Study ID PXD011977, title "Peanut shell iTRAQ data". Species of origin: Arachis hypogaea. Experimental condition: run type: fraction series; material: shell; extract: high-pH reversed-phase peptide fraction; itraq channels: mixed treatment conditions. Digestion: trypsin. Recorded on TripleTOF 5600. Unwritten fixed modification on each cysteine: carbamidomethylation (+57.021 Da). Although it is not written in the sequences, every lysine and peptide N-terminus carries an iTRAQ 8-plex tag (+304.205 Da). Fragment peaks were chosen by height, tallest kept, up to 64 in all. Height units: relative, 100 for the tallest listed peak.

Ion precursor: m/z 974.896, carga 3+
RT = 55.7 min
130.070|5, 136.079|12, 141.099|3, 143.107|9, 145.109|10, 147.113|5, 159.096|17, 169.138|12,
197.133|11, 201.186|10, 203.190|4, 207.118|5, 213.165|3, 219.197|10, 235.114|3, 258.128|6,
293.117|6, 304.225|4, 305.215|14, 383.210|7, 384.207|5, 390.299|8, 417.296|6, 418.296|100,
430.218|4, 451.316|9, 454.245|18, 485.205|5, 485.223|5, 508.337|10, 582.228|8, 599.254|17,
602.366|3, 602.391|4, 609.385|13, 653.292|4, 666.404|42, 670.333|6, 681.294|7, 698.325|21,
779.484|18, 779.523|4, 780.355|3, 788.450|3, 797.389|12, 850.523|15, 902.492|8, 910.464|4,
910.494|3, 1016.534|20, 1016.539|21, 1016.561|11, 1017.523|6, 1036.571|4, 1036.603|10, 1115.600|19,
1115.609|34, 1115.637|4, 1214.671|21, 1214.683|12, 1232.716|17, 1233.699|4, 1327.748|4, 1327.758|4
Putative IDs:
- IPSWNNVVLAYEPVWAIGTGK [high, 99%]
Mods: only the fixed ones | Molecular formula: C124[13C]14H212N32[15N]2O35 | Monoisotopic mass: 2921.6265 Da | Matched intensity: 54% | Backbone bonds with an ion: 15 of 20 | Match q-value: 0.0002 | Residues the ladder does not order: P2-W4, A10-E12, P13-V14
What each peak is: a1+ = 390.299 | b1+ = 418.296 | y1+ = 451.316 | internal PVWA = 454.245 | y2+ = 508.337 | internal PSWNN = 599.254 | y3+ = 609.385 | y4+ = 666.404 | internal PSWNNV = 698.325 | y5+ = 779.484 | b4+ = 788.450 | y6+ = 850.523 | b5+ = 902.492 | b6+ = 1016.539 | y7+ = 1036.603 | b7+ = 1115.609 | b8+ = 1214.683 | y9+ = 1232.716 | b9+ = 1327.758